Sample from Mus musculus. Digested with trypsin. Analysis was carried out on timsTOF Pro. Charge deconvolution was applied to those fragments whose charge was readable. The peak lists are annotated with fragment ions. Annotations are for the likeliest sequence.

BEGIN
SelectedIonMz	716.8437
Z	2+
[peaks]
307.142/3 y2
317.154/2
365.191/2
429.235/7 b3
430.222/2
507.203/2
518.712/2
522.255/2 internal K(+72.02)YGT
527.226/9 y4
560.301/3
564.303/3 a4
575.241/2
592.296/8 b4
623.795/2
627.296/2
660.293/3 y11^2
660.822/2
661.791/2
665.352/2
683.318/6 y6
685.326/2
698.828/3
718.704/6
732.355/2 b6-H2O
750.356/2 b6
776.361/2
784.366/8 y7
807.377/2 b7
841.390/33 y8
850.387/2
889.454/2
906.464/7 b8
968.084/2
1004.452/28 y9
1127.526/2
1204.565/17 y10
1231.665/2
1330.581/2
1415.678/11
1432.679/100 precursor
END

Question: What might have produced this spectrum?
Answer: LDK(+72.02)YGTGVGYC(+57.02)K
ID confidence: fairly high, 90%
Other possibilities: nothing close

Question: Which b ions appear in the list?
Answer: b3, b4, b6, b7 and b8.

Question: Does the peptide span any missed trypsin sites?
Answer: No site was missed.

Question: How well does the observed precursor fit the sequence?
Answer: Using the theoretical m/z of 716.8425, one obtains an error of +1.7 ppm.